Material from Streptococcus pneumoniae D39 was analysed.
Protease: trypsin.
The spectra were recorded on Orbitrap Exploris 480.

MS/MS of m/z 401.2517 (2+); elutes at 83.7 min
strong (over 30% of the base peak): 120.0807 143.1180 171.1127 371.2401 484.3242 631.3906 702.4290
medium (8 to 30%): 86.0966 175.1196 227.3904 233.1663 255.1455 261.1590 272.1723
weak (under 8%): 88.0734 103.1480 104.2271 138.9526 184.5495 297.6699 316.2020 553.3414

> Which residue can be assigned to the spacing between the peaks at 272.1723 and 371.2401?
The observed gap, 99.0678, agrees with the residue mass of valine (V), 99.0684.

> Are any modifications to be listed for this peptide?
Nope.

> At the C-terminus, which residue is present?
It is arginine (R).

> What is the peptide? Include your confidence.
VAFIVPR (prob. 99%)

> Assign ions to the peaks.
y5 631.3906
immonium F 120.0807
y6 702.4290
y4 484.3242
y3 371.2401
b2 171.1127
a2 143.1180
int FI-28 233.1663
immonium L/I 86.0966
y2 272.1723
y2-17 255.1455
y1 175.1196
int FI 261.1590
y5^2 316.2020

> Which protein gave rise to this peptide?
Ribosomal RNA small subunit methyltransferase A (rsmA, Q04II4), residues 184 to 190.

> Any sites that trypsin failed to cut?
Missed cleavages: none.

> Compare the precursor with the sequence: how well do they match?
The mass error is -2.5 ppm, as the calculated m/z is 401.2527.